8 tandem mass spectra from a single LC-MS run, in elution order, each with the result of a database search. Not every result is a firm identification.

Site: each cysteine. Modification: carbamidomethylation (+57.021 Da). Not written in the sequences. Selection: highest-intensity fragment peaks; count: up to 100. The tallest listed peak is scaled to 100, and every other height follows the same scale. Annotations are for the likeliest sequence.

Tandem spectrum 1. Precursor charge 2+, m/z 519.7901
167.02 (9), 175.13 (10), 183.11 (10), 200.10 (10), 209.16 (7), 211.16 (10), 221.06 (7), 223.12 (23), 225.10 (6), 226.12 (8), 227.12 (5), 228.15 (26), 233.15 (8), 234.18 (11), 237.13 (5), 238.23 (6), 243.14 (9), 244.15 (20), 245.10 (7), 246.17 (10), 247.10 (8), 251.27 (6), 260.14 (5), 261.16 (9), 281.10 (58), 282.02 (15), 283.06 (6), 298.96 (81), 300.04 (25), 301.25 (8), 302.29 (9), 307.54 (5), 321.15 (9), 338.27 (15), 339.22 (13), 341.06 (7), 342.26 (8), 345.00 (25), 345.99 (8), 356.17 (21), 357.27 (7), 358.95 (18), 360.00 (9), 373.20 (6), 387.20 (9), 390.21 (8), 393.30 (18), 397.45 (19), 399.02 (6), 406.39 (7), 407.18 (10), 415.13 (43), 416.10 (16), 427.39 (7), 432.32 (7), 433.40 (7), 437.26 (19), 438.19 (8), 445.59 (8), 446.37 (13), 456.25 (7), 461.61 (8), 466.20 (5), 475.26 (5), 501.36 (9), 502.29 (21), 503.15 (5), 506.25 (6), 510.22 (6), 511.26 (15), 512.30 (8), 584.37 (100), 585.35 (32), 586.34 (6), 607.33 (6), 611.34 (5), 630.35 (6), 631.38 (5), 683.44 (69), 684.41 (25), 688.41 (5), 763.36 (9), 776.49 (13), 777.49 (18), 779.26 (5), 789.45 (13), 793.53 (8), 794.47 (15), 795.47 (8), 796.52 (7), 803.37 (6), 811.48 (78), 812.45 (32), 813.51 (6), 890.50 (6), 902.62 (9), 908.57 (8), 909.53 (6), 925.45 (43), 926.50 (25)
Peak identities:
175.13,y_1
437.26,y_3
584.37,y_4
683.44,y_5
811.48,y_6
925.45,y_7
228.15,b_2
356.17,b_3
321.15,y_2-NH3
794.47,y_6-NH3
908.57,y_7-NH3
211.16,b_2-NH3
200.10,a_2
338.27,y_2 or b_3-H2O
357.27,b_3 isotope
585.35,y_4 isotope
795.47,y_6-NH3 isotope
812.45,y_6 isotope
926.50,y_7 isotope
Possible peptides:
1. INQVFVYR [very high]
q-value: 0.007
Order not shown by the fragments: V6-Y7

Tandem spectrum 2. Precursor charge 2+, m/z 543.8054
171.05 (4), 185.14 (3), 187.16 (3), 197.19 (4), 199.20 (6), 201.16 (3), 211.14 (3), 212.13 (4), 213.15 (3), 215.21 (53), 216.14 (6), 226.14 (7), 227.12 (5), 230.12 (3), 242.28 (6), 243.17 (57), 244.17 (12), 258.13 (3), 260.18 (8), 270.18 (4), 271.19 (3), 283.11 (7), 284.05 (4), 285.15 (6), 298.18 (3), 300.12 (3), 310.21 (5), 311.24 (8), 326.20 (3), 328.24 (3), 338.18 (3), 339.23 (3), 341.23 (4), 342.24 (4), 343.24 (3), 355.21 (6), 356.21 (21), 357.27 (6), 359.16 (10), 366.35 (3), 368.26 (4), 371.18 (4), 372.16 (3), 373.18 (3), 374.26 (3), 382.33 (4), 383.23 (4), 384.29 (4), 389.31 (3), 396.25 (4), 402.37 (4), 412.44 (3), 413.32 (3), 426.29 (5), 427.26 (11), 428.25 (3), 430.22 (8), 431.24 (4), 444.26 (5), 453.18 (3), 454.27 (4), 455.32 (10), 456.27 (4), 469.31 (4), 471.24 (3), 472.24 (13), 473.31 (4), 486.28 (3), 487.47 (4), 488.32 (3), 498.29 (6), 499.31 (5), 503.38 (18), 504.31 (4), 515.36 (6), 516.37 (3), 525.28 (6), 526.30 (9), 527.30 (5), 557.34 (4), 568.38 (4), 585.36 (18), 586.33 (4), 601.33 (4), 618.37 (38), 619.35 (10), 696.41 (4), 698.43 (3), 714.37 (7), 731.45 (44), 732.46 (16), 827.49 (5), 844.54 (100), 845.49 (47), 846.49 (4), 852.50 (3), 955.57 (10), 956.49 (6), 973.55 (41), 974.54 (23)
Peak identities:
260.18,y_2
389.31,y_3
503.38,y_4
618.37,y_5
731.45,y_6
844.54,y_7
973.55,y_8
243.17,b_2
356.21,b_3
469.31,b_4
698.43,b_6
486.28,y_4-NH3
601.33,y_5-NH3
714.37,y_6-NH3
955.57,y_8-H2O
338.18,b_3-H2O
215.21,a_2
328.24,a_3
357.27,b_3 isotope
504.31,y_4 isotope
619.35,y_5 isotope
732.46,y_6 isotope
845.49,y_7 isotope
974.54,y_8 isotope
Possible peptides:
1. IELIDNEIK [high]
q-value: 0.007
Order not shown by the fragments: I8-K9

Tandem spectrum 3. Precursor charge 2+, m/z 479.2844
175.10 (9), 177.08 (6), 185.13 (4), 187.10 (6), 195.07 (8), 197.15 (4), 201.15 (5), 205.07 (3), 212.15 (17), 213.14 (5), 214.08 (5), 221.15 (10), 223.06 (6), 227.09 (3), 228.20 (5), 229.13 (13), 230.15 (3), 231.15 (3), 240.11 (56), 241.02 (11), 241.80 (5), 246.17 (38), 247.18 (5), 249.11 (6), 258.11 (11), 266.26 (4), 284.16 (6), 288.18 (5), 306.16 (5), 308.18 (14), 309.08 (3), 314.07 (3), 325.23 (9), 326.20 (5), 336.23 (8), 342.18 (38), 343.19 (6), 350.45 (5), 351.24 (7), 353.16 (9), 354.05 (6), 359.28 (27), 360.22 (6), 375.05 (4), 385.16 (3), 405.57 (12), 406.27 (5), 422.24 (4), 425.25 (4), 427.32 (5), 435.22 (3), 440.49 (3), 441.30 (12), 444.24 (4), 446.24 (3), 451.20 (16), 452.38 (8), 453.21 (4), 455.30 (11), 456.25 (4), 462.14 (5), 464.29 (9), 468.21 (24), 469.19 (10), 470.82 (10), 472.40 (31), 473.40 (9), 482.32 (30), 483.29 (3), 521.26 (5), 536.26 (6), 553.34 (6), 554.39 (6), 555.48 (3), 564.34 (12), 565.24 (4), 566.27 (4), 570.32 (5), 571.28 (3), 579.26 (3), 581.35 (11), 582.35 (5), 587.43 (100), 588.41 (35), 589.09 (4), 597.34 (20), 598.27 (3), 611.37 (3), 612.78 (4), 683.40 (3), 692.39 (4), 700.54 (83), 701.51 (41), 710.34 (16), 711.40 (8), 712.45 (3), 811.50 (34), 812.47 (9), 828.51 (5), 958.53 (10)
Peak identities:
246.17,y_2
359.28,y_3
472.40,y_4
587.43,y_5
700.54,y_6
828.51,y_7
258.11,b_2
712.45,b_6
811.50,b_7
229.13,y_2-NH3
240.11,b_2-H2O
353.16,b_3-H2O
468.21,b_4-H2O
581.35,b_5-H2O
360.22,y_3 isotope
473.40,y_4 isotope
588.41,y_5 isotope
701.51,y_6 isotope
812.47,b_7 isotope
Possible peptides:
1. EQIDLLVK [very high]
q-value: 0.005
Order not shown by the fragments: none

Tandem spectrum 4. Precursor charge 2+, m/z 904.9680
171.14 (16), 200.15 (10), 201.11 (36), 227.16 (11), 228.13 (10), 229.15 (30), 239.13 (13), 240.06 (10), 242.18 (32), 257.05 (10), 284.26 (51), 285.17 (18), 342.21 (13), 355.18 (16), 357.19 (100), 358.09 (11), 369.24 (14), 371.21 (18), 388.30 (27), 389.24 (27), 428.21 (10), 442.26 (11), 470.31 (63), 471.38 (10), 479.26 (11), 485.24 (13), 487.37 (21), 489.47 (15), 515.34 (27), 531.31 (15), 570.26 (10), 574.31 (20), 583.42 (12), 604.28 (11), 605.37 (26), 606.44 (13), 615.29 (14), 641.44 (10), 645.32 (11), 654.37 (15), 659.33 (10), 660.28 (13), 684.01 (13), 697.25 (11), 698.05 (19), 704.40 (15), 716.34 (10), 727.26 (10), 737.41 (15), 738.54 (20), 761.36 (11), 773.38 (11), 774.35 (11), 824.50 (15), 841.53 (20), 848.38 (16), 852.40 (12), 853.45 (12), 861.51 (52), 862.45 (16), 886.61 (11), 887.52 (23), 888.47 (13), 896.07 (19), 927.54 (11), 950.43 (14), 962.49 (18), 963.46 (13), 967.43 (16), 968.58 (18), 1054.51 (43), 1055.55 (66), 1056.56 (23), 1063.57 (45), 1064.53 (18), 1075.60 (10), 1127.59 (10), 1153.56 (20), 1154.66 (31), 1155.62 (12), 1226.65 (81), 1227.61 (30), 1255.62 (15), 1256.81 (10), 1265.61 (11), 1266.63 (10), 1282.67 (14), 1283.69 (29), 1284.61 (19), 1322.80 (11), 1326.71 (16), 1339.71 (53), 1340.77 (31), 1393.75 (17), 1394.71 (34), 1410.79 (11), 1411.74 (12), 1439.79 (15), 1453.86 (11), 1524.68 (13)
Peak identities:
531.31,y_5
660.28,y_6
761.36,y_7
848.38,y_8
962.49,y_9
1063.57,y_10
1226.65,y_11
1339.71,y_12
229.15,b_2
357.19,b_3
470.31,b_4
583.42,b_5
242.18,y_2-H2O
201.11,a_2
442.26,a_4 or y_4-H2O
896.07,p-H2O^2+
358.09,b_3 isotope
471.38,b_4 isotope
963.46,y_9 isotope
1064.53,y_10 isotope
1227.61,y_11 isotope
1340.77,y_12 isotope
Possible peptides:
1. DIQILYTNSTEAEAIK [very high]
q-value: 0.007
Order not shown by the fragments: D1-I2, A12-K16

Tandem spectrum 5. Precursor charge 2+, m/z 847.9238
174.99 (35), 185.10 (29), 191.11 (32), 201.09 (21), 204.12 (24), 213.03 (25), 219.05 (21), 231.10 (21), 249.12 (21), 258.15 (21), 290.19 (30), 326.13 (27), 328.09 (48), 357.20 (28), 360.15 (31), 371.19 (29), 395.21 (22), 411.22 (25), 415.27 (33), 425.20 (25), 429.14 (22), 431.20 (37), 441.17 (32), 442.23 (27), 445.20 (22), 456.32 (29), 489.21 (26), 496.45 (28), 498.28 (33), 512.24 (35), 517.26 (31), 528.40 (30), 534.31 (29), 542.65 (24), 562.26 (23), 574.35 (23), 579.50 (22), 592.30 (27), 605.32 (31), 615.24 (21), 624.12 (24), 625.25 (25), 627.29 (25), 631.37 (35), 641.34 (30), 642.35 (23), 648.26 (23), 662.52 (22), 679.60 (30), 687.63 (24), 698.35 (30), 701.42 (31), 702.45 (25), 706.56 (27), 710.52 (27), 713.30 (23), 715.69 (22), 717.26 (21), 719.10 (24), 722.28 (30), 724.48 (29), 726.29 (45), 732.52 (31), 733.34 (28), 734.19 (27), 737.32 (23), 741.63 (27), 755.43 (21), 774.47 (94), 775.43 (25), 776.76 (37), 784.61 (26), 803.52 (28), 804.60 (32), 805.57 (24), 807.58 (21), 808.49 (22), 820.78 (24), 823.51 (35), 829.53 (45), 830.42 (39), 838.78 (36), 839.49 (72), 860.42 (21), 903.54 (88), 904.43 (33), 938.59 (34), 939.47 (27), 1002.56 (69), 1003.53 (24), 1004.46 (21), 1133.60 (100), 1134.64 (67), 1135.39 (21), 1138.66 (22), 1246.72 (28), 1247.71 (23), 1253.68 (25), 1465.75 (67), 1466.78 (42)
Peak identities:
290.19,y_2
774.47,y_7
903.54,y_8
1002.56,y_9
1133.60,y_10
1246.72,y_11
624.12,y_11^2+
219.05,b_2
562.26,b_5
201.09,b_2-H2O
431.20,b_4-H2O
191.11,a_2
534.31,a_5
838.78,p-H2O^2+
775.43,y_7 isotope
904.43,y_8 isotope
1003.53,y_9 isotope
1134.64,y_10 isotope
1247.71,y_11 isotope
Possible peptides:
1. AFETLMVEGNVITDR [very high]
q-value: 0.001
Order not shown by the fragments: A1-F2, E3-T4, G9-T13, D14-R15

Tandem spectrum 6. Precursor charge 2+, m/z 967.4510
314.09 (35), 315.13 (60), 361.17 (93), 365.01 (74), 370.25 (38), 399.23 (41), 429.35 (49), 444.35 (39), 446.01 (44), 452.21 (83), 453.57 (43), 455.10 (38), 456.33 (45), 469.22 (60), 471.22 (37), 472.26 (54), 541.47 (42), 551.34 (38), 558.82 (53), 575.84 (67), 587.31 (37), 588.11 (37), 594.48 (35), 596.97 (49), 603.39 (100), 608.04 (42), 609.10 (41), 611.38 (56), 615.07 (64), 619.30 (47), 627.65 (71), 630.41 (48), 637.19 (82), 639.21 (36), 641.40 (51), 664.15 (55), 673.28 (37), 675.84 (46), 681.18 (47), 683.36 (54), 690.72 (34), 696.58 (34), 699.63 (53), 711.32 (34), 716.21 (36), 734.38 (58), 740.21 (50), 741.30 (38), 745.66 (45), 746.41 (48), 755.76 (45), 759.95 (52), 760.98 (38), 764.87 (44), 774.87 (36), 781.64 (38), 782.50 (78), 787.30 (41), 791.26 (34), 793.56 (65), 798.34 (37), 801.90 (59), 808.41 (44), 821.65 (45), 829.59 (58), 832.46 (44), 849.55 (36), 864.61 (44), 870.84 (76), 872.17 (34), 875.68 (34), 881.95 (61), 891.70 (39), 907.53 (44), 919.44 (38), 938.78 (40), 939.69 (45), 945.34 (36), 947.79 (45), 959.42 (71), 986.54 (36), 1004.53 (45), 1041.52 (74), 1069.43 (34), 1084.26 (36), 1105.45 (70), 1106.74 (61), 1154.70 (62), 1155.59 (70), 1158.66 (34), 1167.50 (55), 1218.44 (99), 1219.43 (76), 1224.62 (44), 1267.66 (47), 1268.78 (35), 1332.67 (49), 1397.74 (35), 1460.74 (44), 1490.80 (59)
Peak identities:
365.01,y_3
452.21,y_4
615.07,y_5
1004.53,y_8
1105.45,y_9
1218.44,y_10
1460.74,y_12
361.17,b_4
603.39,b_6
716.21,b_7
1219.43,y_10 isotope
Possible peptides:
1. MGGDIEILTEM(ox)LYSMSK [high]
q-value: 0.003
Order not shown by the fragments: M1-D4, E10-L12, M15-K17

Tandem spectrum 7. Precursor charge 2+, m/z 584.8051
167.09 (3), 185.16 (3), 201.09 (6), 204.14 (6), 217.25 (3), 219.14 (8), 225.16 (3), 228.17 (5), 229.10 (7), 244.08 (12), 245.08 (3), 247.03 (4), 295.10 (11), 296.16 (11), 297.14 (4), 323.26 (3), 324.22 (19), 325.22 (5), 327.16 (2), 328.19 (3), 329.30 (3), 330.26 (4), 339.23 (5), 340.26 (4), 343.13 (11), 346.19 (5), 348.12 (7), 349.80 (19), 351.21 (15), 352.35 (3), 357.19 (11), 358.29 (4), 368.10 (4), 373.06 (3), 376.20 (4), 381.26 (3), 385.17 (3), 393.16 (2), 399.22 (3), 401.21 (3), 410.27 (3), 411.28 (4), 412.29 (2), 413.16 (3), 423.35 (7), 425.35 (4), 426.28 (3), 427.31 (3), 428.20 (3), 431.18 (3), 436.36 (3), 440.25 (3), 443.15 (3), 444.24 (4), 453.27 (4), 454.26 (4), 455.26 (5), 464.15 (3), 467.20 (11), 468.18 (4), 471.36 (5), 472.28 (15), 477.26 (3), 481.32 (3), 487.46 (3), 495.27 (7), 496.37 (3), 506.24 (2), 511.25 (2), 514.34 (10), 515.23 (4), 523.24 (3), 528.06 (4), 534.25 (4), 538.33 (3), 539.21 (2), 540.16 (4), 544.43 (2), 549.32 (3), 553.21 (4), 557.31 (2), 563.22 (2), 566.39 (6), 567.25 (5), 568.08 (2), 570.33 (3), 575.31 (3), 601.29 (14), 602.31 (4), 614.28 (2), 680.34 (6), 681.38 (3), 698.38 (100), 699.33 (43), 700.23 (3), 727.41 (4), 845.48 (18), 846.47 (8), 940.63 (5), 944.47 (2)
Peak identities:
204.14,y_2
351.21,y_3
514.34,y_4
601.29,y_5
698.38,y_6
349.80,y_6^2+
845.48,y_7
944.47,y_8
225.16,b_2
324.22,b_3
471.36,b_4
680.34,y_6-H2O
453.27,b_4-H2O
352.35,y_3 isotope
515.23,y_4 isotope
602.31,y_5 isotope
699.33,y_6 isotope
846.47,y_7 isotope
Possible peptides:
1. (pyro)-QLVFPSYFGK [high]
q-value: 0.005
Order not shown by the fragments: Q1-L2, G9-K10

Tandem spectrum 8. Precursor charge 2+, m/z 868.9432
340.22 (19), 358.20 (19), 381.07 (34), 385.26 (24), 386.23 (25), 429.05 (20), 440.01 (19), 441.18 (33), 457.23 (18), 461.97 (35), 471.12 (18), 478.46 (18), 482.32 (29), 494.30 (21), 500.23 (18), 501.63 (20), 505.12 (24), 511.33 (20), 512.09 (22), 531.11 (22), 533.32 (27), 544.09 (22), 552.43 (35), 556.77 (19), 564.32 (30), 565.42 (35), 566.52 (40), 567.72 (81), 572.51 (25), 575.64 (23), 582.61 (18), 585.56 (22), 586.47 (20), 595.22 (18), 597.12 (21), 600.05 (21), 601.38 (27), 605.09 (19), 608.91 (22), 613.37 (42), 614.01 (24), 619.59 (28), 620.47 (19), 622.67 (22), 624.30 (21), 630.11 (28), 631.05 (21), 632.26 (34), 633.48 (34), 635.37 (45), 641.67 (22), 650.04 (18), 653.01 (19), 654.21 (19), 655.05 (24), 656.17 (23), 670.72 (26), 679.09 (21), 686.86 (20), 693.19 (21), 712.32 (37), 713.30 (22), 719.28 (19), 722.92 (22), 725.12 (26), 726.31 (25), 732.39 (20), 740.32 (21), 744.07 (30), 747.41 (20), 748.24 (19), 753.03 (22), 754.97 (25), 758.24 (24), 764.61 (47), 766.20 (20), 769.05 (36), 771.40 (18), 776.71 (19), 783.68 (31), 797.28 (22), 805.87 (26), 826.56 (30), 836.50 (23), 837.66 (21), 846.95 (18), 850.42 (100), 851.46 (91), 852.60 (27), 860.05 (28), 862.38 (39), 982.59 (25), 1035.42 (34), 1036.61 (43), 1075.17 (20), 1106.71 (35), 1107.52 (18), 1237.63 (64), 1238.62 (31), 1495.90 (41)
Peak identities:
381.07,y_3
494.30,y_4
565.42,y_5
1035.42,y_9
1106.71,y_10
1237.63,y_11
619.59,y_11^2+
1495.90,y_13
500.23,b_5
482.32,b_5-H2O
613.37,b_6-H2O
860.05,p-H2O^2+
1107.52,y_10 isotope
1238.62,y_11 isotope
Possible peptides:
1. AAVEEMADELIALYAK [low]

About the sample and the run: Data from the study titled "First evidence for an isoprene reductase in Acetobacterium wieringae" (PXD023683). Experimental condition: organism: enrichment culture (Acetobacterium wieringae and Comamonas sp.); material: cells; medium: H2/bicarbonate minimal medium; treatment: isoprene; time: 10 days. Peptides were generated by digestion with trypsin. Instrument: Orbitrap Fusion Lumos, HCD. Fragment masses are of low resolution, good to about 0.5 m/z.